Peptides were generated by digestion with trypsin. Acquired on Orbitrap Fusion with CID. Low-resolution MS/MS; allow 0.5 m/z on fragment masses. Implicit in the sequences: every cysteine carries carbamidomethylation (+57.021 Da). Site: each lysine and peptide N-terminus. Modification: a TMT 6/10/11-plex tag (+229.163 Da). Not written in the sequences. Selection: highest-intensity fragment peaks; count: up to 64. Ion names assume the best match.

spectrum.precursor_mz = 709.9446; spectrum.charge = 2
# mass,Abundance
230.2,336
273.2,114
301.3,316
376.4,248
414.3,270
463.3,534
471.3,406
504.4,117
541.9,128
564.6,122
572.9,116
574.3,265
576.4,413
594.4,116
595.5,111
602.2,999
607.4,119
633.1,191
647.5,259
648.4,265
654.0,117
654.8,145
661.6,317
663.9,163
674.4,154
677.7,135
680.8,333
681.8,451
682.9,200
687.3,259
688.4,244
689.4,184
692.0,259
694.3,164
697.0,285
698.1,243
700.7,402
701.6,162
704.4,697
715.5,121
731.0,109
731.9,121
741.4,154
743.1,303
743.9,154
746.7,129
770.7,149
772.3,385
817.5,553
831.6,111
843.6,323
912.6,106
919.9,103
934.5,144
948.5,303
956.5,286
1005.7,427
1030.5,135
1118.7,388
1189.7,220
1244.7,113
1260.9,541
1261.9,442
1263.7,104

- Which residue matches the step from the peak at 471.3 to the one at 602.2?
  Observed difference: 130.9. Matching residue: methionine (M). Residue mass: 131.0.

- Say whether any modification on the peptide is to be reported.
  No, none to report.

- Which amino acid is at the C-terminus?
  It is lysine (K).

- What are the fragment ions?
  [(273.2, "a1"), (301.3, "b1"), (376.4, "y1"), (414.3, "b2"), (463.3, "y2"), (471.3, "b3"), (574.3, "a4"), (576.4, "y3"), (602.2, "b4"), (647.5, "y4"), (700.7, "precursor-H2O++"), (704.4, "y5"), (715.5, "b5"), (772.3, "b6"), (817.5, "y6"), (948.5, "y7"), (956.5, "b8"), (1005.7, "y8"), (1118.7, "y9")]

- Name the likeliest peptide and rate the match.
    ALGMIGAISK | 0.99

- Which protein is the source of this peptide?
  Processing peptidase alpha subunit (PAPYR_7885, A0ABQ8UBV4), residues 500 to 509.

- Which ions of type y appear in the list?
  y1, y2, y3, y4, y5, y6, y7, y8 and y9.

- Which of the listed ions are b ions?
  b1, b2, b3, b4, b5, b6 and b8.